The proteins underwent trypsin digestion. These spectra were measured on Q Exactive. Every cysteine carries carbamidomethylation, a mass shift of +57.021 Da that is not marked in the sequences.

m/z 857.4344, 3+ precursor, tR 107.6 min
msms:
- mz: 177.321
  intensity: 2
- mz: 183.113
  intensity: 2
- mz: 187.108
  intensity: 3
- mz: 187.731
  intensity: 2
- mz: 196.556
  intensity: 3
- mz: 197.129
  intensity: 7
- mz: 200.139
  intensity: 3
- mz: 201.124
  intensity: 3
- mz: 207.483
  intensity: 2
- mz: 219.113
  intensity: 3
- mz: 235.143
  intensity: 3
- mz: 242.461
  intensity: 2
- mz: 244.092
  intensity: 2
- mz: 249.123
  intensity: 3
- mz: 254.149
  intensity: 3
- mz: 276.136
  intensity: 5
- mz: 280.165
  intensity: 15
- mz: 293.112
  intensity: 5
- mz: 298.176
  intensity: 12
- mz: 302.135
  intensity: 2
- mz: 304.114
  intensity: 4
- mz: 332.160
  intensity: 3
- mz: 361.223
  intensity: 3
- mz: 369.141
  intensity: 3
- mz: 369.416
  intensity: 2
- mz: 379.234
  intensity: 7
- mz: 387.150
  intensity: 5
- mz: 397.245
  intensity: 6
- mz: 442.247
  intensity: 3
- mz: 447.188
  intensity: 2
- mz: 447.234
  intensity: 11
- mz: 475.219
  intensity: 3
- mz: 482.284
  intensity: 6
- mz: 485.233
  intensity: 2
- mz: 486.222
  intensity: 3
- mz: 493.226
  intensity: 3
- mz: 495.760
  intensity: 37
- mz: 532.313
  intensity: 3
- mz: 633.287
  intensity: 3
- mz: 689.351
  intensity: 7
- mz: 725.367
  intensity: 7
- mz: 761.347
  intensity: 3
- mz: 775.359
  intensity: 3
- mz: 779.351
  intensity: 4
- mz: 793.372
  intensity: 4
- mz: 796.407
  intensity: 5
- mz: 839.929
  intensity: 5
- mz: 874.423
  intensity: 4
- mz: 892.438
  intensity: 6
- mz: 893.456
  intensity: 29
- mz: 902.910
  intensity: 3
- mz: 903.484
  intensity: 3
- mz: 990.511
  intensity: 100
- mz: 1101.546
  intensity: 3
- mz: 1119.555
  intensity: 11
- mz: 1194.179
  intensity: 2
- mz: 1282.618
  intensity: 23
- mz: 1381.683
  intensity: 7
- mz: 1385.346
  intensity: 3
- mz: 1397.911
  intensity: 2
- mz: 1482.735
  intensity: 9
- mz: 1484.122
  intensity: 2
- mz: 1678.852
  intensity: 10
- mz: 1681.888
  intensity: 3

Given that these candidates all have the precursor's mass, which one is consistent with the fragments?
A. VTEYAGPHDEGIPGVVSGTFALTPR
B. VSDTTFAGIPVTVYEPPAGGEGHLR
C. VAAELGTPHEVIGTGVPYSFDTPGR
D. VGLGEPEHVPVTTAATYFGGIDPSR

B

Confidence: secure, 99%
Marked peaks: 990.511 -> y10, 495.760 -> y10^2, 893.456 -> y9, 1282.618 -> y12, 280.165 -> int(PVT-H2O), 298.176 -> int(PVT), 1119.555 -> y11, 447.234 -> y9^2, 1678.852 -> y16, 1482.735 -> y14, 689.351 -> int(PVTVYE), 725.367 -> y7, 1381.683 -> y13, 197.129 -> int(PV), 892.438 -> b9, 482.284 -> y4, 397.245 -> int(PVTV), 796.407 -> y8, 276.136 -> int(FAG), 293.112 -> int(YE), 839.929 -> y16^2, 874.423 -> b9-H2O, 779.351 -> b8, 304.114 -> int(SDT), 219.113 -> int(FA), 633.287 -> b6-H2O, 1101.546 -> y11-H2O, 486.222 -> b5-H2O, 249.123 -> int(TF), 187.108 -> b2, 493.226 -> int(TVYE), 201.124 -> int(VT), 761.347 -> b8-H2O, 183.113 -> int(VT-H2O), 244.092 -> int(GGE), 302.135 -> b3